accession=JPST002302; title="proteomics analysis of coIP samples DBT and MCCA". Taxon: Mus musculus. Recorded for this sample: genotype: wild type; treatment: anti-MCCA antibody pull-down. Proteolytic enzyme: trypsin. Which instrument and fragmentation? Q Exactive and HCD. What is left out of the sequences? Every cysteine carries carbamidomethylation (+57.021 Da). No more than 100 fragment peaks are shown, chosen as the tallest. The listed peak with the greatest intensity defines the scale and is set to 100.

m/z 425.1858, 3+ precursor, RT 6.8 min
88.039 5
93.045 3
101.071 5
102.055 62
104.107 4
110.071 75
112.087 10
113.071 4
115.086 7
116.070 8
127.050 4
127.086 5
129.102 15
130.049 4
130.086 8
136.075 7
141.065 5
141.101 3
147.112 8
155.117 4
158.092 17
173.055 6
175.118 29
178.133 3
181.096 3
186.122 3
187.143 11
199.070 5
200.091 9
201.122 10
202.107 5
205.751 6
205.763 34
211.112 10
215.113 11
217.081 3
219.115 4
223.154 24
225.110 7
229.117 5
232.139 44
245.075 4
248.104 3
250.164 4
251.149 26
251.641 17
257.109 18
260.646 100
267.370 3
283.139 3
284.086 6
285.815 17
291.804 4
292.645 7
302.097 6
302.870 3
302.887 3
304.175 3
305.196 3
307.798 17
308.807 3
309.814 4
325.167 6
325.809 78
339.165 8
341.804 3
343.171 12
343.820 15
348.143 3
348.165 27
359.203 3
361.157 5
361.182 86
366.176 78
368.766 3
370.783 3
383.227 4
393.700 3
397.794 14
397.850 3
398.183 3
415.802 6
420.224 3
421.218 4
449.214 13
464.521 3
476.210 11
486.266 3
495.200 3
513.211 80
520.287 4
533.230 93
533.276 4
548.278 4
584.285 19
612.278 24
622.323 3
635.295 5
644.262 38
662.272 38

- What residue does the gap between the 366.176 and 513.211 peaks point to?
  The separation is 147.035, consistent with methionine (M) with oxidation at residue mass 147.035.

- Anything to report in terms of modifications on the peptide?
  The answer is yes: oxidation on M4.

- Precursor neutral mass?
  A neutral mass of 1272.536 Da follows from (m/z − 1.00728) × 3.

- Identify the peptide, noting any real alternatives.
  1. HIDM[Oxidation]VEGDEGR 0.99

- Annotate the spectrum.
  175.118: y1
232.139: y2
361.182: y3
181.096: y3(2+)
476.210: y4
533.230: y5
662.272: y6
341.804: y9(3+)
251.149: b2
366.176: b3
513.211: b4
257.109: b4(2+)
612.278: b5
158.092: y1-17
215.113: y2-17
343.171: y3-18
644.262: y6-18
348.165: b3-18
449.214: b4-64
495.200: b4-18
248.104: b4-18(2+)
548.278: b5-64
223.154: a2
584.285: a5
173.055: GD internal
201.122: ID-28 internal
217.081: DE-28 internal
229.117: ID internal
245.075: DE internal
284.086: EGD-18 internal
302.097: EGD internal
88.039: immonium D
102.055: immonium E
110.071: immonium H
112.087: immonium R-17